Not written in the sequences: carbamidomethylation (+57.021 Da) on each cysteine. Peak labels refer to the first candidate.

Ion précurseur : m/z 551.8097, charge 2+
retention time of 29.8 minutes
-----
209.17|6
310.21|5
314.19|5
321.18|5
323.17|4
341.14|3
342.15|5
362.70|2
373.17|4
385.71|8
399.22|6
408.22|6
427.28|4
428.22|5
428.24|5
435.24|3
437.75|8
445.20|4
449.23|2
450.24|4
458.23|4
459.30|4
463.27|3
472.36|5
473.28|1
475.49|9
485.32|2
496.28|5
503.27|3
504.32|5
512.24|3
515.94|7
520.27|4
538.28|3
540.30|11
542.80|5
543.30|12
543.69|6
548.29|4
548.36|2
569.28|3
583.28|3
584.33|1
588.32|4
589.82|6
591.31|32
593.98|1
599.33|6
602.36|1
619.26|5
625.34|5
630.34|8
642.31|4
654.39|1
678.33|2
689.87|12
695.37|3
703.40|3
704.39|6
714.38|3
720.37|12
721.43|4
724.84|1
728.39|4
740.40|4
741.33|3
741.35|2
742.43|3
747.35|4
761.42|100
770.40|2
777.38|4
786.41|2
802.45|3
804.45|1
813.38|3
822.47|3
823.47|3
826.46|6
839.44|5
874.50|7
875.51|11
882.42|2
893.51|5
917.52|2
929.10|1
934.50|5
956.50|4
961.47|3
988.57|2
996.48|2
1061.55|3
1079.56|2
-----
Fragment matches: {"399.22": "b4", "437.75": "y10++", "449.23": "y5", "520.27": "y6", "542.80": "p-H2O++", "543.30": "p-NH3++", "591.31": "y7", "654.39": "b7", "704.39": "y8", "761.42": "y9", "874.50": "y10", "956.50": "b11"}
Rank 1: DLIGIAATGSGK
Assignment confidence: near certain
Competing matches: none
Molecular formula: C47H83N13O17; Matched intensity: 36%; Cleavages seen: 7 of 11; Protein match: RNA helicase (CHLRE_12g539100v5, A0A2K3D5D3); Position in protein: 243-254; Measured neutral mass: 1101.605 Da; Stretches of unproven order: D1-L2, T8-G11

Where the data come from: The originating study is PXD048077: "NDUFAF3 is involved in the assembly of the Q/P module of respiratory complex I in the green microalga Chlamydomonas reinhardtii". This one is from Chlamydomonas reinhardtii. Conditions of this sample: material: purified mitochondria; extract: immunoprecipitation eluate. Protease: trypsin. Measured on Q Exactive.